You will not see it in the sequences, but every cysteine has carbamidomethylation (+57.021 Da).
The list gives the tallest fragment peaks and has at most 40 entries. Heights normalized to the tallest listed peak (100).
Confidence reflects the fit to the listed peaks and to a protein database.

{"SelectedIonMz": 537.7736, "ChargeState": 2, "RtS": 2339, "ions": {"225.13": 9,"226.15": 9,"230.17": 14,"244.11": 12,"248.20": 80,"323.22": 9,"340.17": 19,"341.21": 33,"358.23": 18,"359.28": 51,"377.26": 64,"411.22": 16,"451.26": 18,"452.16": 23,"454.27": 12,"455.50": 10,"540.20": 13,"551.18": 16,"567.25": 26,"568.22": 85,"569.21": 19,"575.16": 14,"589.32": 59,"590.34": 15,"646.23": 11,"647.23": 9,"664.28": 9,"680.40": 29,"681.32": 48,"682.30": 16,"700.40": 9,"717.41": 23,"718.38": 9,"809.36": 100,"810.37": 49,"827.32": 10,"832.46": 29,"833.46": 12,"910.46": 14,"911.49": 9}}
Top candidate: QNDQVLETK (0.99)
Mods: none | Mass error: -2.5 ppm | Share of listed intensity explained: 83% | Backbone bonds with an ion: 5 of 8 | Source protein: AgmX/PglI C-terminal domain-containing protein (Bd1476, Q6MMZ3) | Location: 128-136 | Protein's organism: Bdellovibrio bacteriovorus | Neutral mass: 1073.533 Da | Order not fixed by the main ion series: Q1-N2, V5-L6, T8-K9
Marked peaks:
225.13 b2-H2O+
226.15 b2-NH3+
230.17 y2-H2O+
248.20 y2+
340.17 b3-H2O+
341.21 b3-NH3+
358.23 b3+
359.28 y6++
377.26 y3+
567.25 b5-H2O+
568.22 b5-NH3+
569.21 b5-NH3+ M+1
589.32 y5+
590.34 y5+ M+1
680.40 b6-H2O+
681.32 b6-NH3+
682.30 b6-NH3+ M+1
700.40 y6-NH3+
717.41 y6+
718.38 y6+ M+1
809.36 b7-H2O+
810.37 b7-H2O+ M+1
827.32 b7+
832.46 y7+
833.46 y7+ M+1
910.46 b8-H2O+
911.49 b8-H2O+ M+1

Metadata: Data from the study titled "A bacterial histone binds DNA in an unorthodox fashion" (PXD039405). Sample conditions: organism: Bdellovibrio bacteriovorus; material: cells; extract: sucrose gradient top fraction (soluble cytosolic proteins); method: LTQ Orbitrap Velos, CID, 120 min stepped gradient. Digestion: trypsin. Fragmentation = CID. Fragments were measured at unit resolution, so match them within 0.5 m/z.